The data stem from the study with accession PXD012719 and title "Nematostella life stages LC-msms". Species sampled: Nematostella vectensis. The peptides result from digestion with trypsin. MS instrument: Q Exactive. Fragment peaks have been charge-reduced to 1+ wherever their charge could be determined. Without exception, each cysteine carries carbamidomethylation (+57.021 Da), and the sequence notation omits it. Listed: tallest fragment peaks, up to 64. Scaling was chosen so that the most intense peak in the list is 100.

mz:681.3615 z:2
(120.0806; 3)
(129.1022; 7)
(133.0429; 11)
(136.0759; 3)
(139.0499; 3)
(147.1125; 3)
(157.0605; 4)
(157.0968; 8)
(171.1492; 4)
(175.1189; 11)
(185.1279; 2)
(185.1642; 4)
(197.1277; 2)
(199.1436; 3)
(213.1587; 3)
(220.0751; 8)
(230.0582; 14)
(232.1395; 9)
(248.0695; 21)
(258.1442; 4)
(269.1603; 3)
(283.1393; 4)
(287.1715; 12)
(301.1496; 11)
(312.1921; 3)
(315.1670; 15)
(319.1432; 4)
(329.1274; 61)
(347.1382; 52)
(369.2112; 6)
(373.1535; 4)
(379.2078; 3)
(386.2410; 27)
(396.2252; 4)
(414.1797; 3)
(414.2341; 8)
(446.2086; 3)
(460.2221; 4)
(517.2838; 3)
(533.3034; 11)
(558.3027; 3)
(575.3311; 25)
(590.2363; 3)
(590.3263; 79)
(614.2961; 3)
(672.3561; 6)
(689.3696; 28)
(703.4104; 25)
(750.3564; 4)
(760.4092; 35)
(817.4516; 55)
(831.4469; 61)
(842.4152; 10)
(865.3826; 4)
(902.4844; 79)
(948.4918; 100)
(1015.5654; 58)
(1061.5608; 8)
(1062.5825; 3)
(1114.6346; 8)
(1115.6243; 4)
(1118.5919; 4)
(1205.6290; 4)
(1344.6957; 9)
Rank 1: VGSGIMNLGGSLTR 99%
Modifications: none
Elemental formula: C56H100N18O19S
Monoisotopic mass: 1360.7133 Da
Mass error: -3.5 ppm
Explained intensity: 39%
Backbone bonds with an ion: 9 of 13
Order not fixed by the main ion series: V1-G2, G10-T13
Ions assigned:
a2 129.1022
b2 157.0968
y1 175.1189
int(SGI) 258.1442
b4-H2O 283.1393
b4 301.1496
int(GSGI) 315.1670
a5 386.2410
b5-H2O 396.2252
b5 414.2341
y5 533.3034
y6 590.3263
prec-H2O^2+ 672.3561
y7 703.4104
y8 817.4516
y9 948.4918
y11 1118.5919
y12 1205.6290